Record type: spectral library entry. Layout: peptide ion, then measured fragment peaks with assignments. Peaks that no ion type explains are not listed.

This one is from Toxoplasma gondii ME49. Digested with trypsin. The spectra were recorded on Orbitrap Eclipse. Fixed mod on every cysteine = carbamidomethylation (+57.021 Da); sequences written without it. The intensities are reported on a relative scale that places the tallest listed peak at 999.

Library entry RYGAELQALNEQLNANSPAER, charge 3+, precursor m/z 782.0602
175.1196 227 y1
445.2318 136 b8^2+
445.7360 139 b8^2+ M+1
455.2218 198 y4-NH3
472.2527 343 y4
559.2841 355 y5
577.2767 338 b5
623.3143 349 b11^2+
673.3268 535 y6
690.3581 270 b6
744.3619 305 y7
818.4164 621 b7
819.4085 192 y15-NH3^2+
841.3792 231 y8-NH3
858.4087 999 y8
889.4554 908 b8
971.4897 679 y9
1002.5345 482 b9
1099.5414 294 y10
1116.5780 322 b10
1228.5999 227 y11
1245.6207 211 b11
1342.6377 197 y12
1373.6882 197 b12
Confidence: 99%

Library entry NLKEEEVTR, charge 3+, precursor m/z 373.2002
84.0440 208 imm(E-H2O)
84.0803 678 imm(K-NH3)
86.0960 261 imm(L/I)
102.0546 151 imm(E)
112.0862 74 imm(R-NH3)
129.1120 110 imm(R)
158.0921 105 y1-NH3
175.1187 999 y1
200.1391 122 a2
259.1402 112 y2-NH3
276.1666 479 y2
375.2360 331 y3
421.7097 68 b7^2+
445.7338 71 y7^2+
486.2645 105 y4-H2O
504.2829 159 y4
615.3184 69 y5-H2O
633.3267 96 y5
744.3579 113 y6-H2O
762.3609 156 y6
Confidence: 99%